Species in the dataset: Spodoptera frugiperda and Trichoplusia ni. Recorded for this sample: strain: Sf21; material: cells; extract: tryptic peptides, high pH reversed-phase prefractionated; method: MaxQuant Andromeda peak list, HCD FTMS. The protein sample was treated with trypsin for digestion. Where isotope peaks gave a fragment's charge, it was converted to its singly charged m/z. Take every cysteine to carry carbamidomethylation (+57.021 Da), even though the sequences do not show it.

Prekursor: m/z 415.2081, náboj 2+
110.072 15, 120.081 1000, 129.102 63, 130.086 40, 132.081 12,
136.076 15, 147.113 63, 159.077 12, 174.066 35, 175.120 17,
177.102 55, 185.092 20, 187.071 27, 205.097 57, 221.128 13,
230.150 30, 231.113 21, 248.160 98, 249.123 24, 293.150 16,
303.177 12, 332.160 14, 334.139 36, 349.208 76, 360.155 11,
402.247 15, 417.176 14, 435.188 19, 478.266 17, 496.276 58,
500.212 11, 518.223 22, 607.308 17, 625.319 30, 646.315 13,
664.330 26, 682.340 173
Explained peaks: y1 +K (147.113); y2 +T (248.160); y3 +T (349.208); y4 +F (496.276); y5 +E (625.319); y6 +G (682.340); b2 +FG (205.097); b3 +E (334.139); y1-H2O (129.102); y1-NH3 (130.086); y2-H2O (230.150); y4-H2O (478.266); y5-H2O (607.308); y6-H2O (664.330); a2 (177.102); int(GE-CO) (159.077); int(GE) (187.071); int(FT-CO) (221.128); int(FT-H2O) (231.113); int(FT) (249.123); int(GEFT) (435.188); imm. F (120.081)
Call: FGEFTTK (99%)
Precursor mass error: -0.1 ppm
Backbone bonds with an ion: 6 of 6
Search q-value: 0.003
Precursor neutral mass: 828.402 Da
Residues whose order the peaks leave open: none